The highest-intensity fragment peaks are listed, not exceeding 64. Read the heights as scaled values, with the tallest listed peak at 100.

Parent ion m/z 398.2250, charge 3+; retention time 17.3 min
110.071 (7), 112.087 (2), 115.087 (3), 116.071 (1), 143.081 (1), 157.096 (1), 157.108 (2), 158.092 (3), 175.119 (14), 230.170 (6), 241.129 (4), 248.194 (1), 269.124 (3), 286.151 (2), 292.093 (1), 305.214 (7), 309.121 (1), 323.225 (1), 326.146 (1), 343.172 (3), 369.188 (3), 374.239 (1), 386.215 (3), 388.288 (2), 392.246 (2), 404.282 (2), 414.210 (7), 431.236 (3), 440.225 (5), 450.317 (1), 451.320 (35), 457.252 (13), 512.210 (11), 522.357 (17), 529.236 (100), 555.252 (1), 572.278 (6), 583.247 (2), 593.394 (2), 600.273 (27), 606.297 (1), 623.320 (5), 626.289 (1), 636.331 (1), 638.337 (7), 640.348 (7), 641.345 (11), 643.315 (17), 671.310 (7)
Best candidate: REGADAAAK[TMTpro]
P(correct): 99%
Modifications: a TMTpro tag on K9; Chemical formula: C43[13C]7H86N14[15N]2O17; Share of listed intensity explained: 70%; Source protein: Dynactin subunit 1 (Dctn1, O08788); Residues the ladder does not order: R1-E2
Ions assigned:
- y1, 451.320
- y2, 522.357
- y3, 593.394
- b2, 286.151
- b3, 343.172
- b4, 414.210
- b5, 529.236
- b6, 600.273
- b7, 671.310
- b2-17, 269.124
- b3-17, 326.146
- b5-17, 512.210
- b6-17, 583.247
- a4, 386.215
- a6, 572.278
- a7, 643.315
- internal AA-28, 115.087
- internal AA, 143.081
- imm(R-17), 112.087
- cleaved tag, 305.214

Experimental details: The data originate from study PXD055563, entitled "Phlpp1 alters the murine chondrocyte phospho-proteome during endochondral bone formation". The sample comes from Mus musculus. Sample details: material: chondrocytes; extract: total protein (unenriched); fraction: 08. Proteins were subjected to digestion with trypsin. The mass spectrometer was Orbitrap Fusion Lumos.